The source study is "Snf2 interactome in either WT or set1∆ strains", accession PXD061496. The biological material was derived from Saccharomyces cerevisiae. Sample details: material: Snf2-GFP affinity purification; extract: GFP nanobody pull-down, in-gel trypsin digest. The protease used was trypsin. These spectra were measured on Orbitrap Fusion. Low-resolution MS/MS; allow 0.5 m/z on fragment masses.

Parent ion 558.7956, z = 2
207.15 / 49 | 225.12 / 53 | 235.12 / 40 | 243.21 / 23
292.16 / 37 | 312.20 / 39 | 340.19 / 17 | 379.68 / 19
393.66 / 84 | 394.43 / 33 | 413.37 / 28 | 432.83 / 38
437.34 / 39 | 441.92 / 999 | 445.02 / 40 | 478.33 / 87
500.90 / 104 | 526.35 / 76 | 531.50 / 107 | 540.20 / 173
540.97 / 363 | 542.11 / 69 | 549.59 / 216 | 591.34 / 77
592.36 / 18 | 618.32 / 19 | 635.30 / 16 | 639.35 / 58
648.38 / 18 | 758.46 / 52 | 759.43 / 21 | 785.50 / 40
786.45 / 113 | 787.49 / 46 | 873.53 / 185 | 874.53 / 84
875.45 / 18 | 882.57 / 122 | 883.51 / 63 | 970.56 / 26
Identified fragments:
478.33  y4
591.34  y5 +L
785.50  y6 +H(cam)
393.66  y6(2+)
882.57  y7 +P
441.92  y7(2+)
235.12  b2 +YA
526.35  b4 +PH(cam)
639.35  b5 +L
883.51  b7 +PF
970.56  b8 +S
432.83  y7-H2O(2+)
207.15  a2
549.59  p-H2O(2+)
592.36  y5+i
Peptide call: YAPH(cam)LPFSK, probability 0.90
Calculated mass: 1115.5764 Da | Protein: SWI/SNF complex subunit SWI3 (SWI3, P32591) | Protein positions: 594-602 | Protein's organism: Saccharomyces cerevisiae | Observed mass: 1115.577 Da